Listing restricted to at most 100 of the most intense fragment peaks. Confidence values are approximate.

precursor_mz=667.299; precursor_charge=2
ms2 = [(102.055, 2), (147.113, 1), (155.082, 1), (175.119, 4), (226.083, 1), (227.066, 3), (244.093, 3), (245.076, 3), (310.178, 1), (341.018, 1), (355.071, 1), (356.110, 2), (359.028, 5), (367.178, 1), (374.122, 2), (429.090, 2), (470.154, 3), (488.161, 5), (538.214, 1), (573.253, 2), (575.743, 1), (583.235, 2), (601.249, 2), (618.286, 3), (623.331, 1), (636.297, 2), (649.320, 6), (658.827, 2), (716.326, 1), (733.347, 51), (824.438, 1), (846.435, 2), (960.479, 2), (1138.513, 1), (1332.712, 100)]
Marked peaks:
175.12	y1 +R
636.30	y6
733.35	y7 +P
367.18	y7^2+
846.44	y8 +I
960.48	y9 +N
245.08	b2 +ED
374.12	b3 +E
488.16	b4 +N
601.25	b5 +I
618.29	y6-18
716.33	y7-17
227.07	b2-18
356.11	b3-18
470.15	b4-18
583.24	b5-18
102.06	a1
573.25	a5
226.08	EN-18 internal
244.09	EN internal
Possible identities:
1. EDENIPSGTSER (firm, 99%)
Mods: none | Cleavages seen: 6 of 11 | Stretches of unproven order: E1-D2, S7-E11

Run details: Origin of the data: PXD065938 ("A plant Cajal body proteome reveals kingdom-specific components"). The sample was prepared from Nicotiana benthamiana. The sample: material: leaf nuclear fractions and isolated Cajal bodies; extract: fluorescence-activated sorted nuclei and particles, crosslink reversed; method: label-free, Orbitrap Exploris 480, top20 HCD; pooled peak list. The peptides come from proteins digested with trypsin. Fragments with a clear isotope pattern were recalculated as singly charged ions.